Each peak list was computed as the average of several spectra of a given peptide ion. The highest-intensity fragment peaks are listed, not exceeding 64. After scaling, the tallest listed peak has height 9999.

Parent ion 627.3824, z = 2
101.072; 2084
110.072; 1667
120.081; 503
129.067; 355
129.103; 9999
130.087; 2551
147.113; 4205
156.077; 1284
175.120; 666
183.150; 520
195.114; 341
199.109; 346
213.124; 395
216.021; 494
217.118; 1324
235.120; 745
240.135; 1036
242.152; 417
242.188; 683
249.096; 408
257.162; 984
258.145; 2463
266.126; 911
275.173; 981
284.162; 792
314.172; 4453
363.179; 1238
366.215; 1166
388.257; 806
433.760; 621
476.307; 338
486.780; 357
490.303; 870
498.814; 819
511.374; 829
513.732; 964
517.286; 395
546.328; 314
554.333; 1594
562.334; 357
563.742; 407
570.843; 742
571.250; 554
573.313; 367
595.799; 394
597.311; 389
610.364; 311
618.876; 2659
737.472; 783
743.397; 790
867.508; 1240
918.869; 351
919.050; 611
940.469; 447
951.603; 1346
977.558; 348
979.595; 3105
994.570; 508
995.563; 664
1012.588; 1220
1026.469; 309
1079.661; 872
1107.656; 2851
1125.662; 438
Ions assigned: 147.113 -> y1 +K, 275.173 -> y2 +Q, 388.257 -> y3 +L, 743.397 -> y6 +PEE, 1012.588 -> y8 +LR, 570.843 -> y9²⁺ +K, 242.188 -> b2 +IK, 511.374 -> b4 +LR, 737.472 -> b6 +PE, 433.760 -> b7²⁺ +E, 979.595 -> b8 +L, 490.303 -> b8²⁺, 1107.656 -> b9 +Q, 554.333 -> b9²⁺, 129.103 -> y1-H2O, 130.087 -> y1-NH3, 257.162 -> y2-H2O, 258.145 -> y2-NH3, 994.570 -> y8-H2O, 995.563 -> y8-NH3, 562.334 -> y9-NH3²⁺, 951.603 -> a8, 1079.661 -> a9, 618.876 -> precursor-NH3²⁺, 242.152 -> int LQ, 101.072 -> imm Q
Rank 1: IKLRPEELQK
Match confidence: near certain, 99%
Mods: none
Molecular formula: C56H100N16O16
Monoisotopic mass: 1252.7503 Da
Explained intensity: 62%
Bonds covered: 7 of 9
Source protein: DNA topoisomerase 4 subunit A (parC, P0AFI2)
Species: Escherichia coli

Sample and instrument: Material from Escherichia coli was analysed. How were the ions fragmented? By HCD.